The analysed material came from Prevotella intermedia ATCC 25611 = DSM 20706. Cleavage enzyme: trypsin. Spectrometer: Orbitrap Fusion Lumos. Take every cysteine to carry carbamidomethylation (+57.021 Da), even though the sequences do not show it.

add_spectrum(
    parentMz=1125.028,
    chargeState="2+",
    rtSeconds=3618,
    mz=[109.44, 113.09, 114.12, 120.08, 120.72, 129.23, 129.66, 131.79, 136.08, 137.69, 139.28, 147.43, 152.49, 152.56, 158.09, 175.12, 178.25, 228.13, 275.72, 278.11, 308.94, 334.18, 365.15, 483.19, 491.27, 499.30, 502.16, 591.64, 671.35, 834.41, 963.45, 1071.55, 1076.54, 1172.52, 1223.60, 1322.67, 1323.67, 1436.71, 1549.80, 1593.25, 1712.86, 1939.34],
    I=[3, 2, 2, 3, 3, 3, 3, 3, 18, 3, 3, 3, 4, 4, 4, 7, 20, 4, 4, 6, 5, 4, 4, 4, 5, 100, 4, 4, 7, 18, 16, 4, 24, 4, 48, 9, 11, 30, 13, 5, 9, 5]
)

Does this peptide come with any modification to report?
No.

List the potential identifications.
GDYNSYLNVFLEYGDPLNR
Confidence: almost certain

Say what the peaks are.
175.12 is y1, 499.30 is y4, 671.35 is y6, 834.41 is y7, 963.45 is y8, 1076.54 is y9, 1223.60 is y10, 1322.67 is y11, 1436.71 is y12, 1549.80 is y13, 1712.86 is y14, 158.09 is y1-NH3, 228.13 is LN internal, 278.11 is YN internal, 365.15 is YNS internal, 120.08 is Imm-F, 136.08 is Imm-Y, 1323.67 is y11 iso1

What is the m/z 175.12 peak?
mz=175.12; ion=y1; description=the last residue (R), charge 1+

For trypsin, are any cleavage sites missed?
Missed cleavages: none.